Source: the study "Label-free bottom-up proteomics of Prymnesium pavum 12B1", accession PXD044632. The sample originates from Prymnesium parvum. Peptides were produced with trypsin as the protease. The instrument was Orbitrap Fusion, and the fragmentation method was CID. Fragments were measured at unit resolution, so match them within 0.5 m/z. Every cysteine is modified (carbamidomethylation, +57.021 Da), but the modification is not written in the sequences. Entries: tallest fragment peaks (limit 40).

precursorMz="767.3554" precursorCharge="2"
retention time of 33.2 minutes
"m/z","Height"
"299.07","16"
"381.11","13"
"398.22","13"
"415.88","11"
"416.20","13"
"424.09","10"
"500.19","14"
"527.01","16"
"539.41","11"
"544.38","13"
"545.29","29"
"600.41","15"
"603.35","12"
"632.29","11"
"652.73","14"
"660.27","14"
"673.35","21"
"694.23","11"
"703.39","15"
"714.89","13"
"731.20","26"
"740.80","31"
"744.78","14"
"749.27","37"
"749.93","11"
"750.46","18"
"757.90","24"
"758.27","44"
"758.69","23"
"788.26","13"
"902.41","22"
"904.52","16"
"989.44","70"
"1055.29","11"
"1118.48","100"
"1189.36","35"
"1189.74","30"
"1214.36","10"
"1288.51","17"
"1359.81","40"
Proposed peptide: SASVAESNDEQLQR, high
PTMs: none | Formula: C60H100N20O27 | Calculated monoisotopic mass: 1532.7067 Da | Precursor error: -6.8 ppm | Share of listed intensity explained: 47% | Cleavages seen: 8 of 13 | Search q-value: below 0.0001 | Protein match: Virilizer N-terminal domain-containing protein (AB1Y20_012251, A0AB34IRK9) | Protein positions: 742-755 | Protein's organism: Prymnesium parvum | Neutral mass: 1532.696 Da | Order not fixed by the main ion series: S1-S3, Q11-R14
Fragment ions:
398.22,b5-H2O or y3-H2O
416.20,b5 or y3
544.38,y4
545.29,b6
632.29,b7
673.35,y5
714.89,y13-H2O²⁺
758.27,precursor-H2O²⁺
788.26,y6
902.41,y7
989.44,y8
1118.48,y9
1189.36,y10
1288.51,y11